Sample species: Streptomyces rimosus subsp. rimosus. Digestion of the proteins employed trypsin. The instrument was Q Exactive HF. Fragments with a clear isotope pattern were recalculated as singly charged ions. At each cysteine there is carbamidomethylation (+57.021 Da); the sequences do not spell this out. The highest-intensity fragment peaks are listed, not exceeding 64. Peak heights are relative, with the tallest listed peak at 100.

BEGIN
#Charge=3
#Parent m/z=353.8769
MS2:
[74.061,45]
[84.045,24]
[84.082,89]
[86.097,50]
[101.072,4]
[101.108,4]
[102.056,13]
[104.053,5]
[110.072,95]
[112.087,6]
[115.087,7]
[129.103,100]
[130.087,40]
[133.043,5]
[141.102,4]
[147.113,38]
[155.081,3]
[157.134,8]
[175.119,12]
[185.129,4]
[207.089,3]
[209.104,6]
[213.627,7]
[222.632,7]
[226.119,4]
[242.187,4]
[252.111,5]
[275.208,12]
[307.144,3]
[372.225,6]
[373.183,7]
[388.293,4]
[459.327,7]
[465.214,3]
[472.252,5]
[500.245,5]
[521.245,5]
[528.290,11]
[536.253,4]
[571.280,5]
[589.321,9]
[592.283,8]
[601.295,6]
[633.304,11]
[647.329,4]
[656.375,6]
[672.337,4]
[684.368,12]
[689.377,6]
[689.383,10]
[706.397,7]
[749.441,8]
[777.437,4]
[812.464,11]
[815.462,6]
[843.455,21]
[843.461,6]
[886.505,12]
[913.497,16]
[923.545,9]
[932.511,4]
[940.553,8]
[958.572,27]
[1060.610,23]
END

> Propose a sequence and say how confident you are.
TDRVEALKK - 99%

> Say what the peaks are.
147.113 -> y1, 74.061 -> y1^2+, 275.208 -> y2, 388.293 -> y3, 459.327 -> y4, 958.572 -> y8, 373.183 -> b3, 472.252 -> b4, 601.295 -> b5, 672.337 -> b6, 129.103 -> y1-18, 130.087 -> y1-17, 940.553 -> y8-18, 500.245 -> DRVE internal, 84.045 -> E-18 immonium, 84.082 -> K-17 immonium, 86.097 -> L/I immonium, 101.108 -> K immonium, 102.056 -> E immonium, 112.087 -> R-17 immonium